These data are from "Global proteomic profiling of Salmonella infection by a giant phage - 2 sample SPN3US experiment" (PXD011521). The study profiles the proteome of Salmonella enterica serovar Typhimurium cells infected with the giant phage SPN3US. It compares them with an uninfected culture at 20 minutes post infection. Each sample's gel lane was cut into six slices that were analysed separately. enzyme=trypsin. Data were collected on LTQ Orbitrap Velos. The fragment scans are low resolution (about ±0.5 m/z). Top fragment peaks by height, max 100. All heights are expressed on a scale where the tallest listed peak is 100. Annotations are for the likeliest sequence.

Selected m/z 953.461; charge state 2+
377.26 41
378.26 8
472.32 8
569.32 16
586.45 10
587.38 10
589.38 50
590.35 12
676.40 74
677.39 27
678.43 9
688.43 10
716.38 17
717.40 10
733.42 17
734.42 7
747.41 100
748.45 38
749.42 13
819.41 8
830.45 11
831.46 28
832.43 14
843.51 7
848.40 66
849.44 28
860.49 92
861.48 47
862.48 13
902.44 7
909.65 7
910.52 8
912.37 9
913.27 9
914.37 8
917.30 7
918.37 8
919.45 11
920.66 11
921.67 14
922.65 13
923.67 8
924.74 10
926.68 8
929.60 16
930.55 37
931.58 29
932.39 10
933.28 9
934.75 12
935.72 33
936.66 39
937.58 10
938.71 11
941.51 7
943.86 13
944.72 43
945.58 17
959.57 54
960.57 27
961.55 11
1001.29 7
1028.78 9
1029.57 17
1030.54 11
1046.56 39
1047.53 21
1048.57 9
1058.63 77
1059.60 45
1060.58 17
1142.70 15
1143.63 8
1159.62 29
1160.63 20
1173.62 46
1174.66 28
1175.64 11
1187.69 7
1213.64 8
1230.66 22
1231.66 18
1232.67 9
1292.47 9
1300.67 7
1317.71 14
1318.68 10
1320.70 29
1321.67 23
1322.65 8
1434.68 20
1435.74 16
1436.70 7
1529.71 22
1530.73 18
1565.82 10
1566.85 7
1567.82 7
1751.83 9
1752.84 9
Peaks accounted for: y3 +AMR at 377.26 | y5 +PD at 589.38 | y6 +S at 676.40 | y7 +A at 747.41 | y8 +I at 860.49 | y9 +V at 959.57 | y10 +V at 1058.63 | y11 +D at 1173.62 | y12 +F at 1320.70 | y13 +N at 1434.68 | y14 +M at 1565.82 | y16 +GE at 1751.83 | b4 at 472.32 | b5 +N at 586.45 | b6 +F at 733.42 | b7 +D at 848.40 | b9 +VV at 1046.56 | b10 +I at 1159.62 | b11 +A at 1230.66 | b12 +S at 1317.71 | b14 +PD at 1529.71 | y8-NH3 at 843.51 | y9-H2O at 941.51 | b5-NH3 at 569.32 | b6-NH3 at 716.38 | b7-H2O at 830.45 | b7-NH3 at 831.46 | b9-NH3 at 1029.57 | b10-NH3 at 1142.70 | b11-NH3 at 1213.64 | b12-NH3 at 1300.67 | a8 at 919.45 | precursor-H2O++ at 944.72 | y3 13C at 378.26 | y5 13C at 590.35 | y6 13C at 677.39 | b6-NH3 13C at 717.40 | b6 13C at 734.42 | y7 13C at 748.45 | b7-NH3 13C at 832.43 | b7 13C at 849.44 | y8 13C at 861.48 | y9 13C at 960.57 | b9-NH3 13C at 1030.54 | b9 13C at 1047.53 | y10 13C at 1059.60 | b10-NH3 13C at 1143.63 | b10 13C at 1160.63 | y11 13C at 1174.66 | b11 13C at 1231.66 | b12 13C at 1318.68 | y12 13C at 1321.67 | y13 13C at 1435.74 | b14 13C at 1530.73 | y14 13C at 1566.85 | y16 13C at 1752.84
Proposed peptides:
#1 [Delta:H(2)C(2)]-KGEMNFDVVIASPDAMR, probability 80%
Observed mass: 1904.907 Da